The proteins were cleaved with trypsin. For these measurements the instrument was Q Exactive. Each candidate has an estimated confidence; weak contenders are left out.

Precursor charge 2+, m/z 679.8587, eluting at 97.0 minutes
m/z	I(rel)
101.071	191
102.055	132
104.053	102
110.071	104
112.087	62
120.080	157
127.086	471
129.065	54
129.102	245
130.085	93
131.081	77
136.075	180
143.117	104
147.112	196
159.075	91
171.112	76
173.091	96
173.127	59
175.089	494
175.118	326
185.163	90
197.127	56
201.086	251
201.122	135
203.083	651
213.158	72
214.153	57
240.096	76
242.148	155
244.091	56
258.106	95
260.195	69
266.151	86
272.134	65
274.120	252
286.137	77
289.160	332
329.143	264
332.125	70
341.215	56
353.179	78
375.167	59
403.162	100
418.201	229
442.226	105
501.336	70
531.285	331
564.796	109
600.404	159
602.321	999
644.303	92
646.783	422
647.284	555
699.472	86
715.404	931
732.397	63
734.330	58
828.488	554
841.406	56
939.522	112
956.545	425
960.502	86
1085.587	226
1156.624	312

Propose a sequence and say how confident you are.
AMAEQLIALENR (prob. 99%)

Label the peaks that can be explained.
101.071 = imm. Q, 102.055 = imm. E, 104.053 = imm. M, 112.087 = imm. R-NH3, 173.091 = int. AE-CO, 175.089 = a2, 175.118 = y1, 201.086 = int. AE, 203.083 = b2, 214.153 = int. QL-CO, 240.096 = int. EQ-H2O, 242.148 = int. QL, 244.091 = int. EN, 258.106 = int. EQ, 272.134 = y2-NH3, 274.120 = b3, 289.160 = y2, 329.143 = int. AEQ, 332.125 = int. MAE, 375.167 = a4, 403.162 = b4, 418.201 = y3, 442.226 = int. AEQL, 531.285 = y4, 602.321 = y5, 644.303 = b6, 715.404 = y6, 828.488 = y7, 939.522 = y8-NH3, 956.545 = y8, 1085.587 = y9, 1156.624 = y10

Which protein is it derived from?
C1q domain-containing protein (LOC115590224, A0A671W0M6), residues 24 to 35 (not unique: other genes encoding it, 3).

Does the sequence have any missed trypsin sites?
Count: 0.

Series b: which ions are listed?
b2, b3, b4 and b6.

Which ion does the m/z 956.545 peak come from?
The ion y8 accounts for m/z 956.545: the last 8 residues (QLIALENR), charge 1+.